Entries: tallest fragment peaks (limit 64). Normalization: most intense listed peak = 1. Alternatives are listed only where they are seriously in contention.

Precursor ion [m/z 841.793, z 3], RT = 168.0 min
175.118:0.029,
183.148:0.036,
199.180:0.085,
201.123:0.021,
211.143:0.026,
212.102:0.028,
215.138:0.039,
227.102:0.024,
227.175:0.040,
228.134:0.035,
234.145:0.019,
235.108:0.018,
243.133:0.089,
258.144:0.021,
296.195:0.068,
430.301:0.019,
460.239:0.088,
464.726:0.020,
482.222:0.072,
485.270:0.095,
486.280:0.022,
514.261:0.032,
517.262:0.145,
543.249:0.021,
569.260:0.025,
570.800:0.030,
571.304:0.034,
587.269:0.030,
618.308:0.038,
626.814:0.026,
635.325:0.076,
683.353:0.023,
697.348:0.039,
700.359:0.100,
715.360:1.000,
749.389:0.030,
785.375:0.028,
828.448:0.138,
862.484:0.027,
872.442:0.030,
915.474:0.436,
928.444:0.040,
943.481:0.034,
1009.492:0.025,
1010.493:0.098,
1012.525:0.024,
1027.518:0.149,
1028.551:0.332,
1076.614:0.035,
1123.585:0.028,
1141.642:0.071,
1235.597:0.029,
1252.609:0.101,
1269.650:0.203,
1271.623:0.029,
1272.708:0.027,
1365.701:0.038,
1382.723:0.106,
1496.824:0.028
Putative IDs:
1) LNSGITNNNVLELLLSLPTGPESK, 0.99
Modified residues: none | Formula: C110H187N29O38 | Theoretical neutral mass: 2522.3592 Da | Intensity explained: 81% | Backbone bonds with an ion: 15 of 23 | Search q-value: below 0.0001 | From protein: Protein SMY2 (SMY2, P32909) | Position in protein: 650-673 | Organism: Saccharomyces cerevisiae
Assigned peaks:
- 715.36: y7
- 915.47: y9
- 1028.55: y10
- 1269.65: b12
- 1027.52: b10
- 517.26: y5
- 828.45: y8
- 1382.72: b13
- 1252.61: b12-NH3
- 700.36: b7
- 1010.49: b10-NH3
- 485.27: b5
- 243.13: internal LE
- 460.24: y4
- 199.18: internal LL-CO
- 482.22: internal PTGPE
- 1141.64: y11
- 928.44: b9
- 227.18: internal LL
- 697.35: y7-H2O
- 215.14: internal IT
- 618.31: y6
- 1365.70: b13-NH3
- 183.15: internal LP-CO
- 228.13: b2
- 211.14: internal LP
- 1009.49: b10-H2O
- 227.10: internal PE
- 201.12: internal LS
- 258.14: internal SGI
- 234.15: y2

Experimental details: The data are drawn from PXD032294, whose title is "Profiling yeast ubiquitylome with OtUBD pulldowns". The sample was prepared from Saccharomyces cerevisiae. Experimental condition: material: whole cell lysate, affinity pulldown eluate; medium: YPD; time: mid-exponential phase. For digestion, trypsin was used. Spectra from Q Exactive.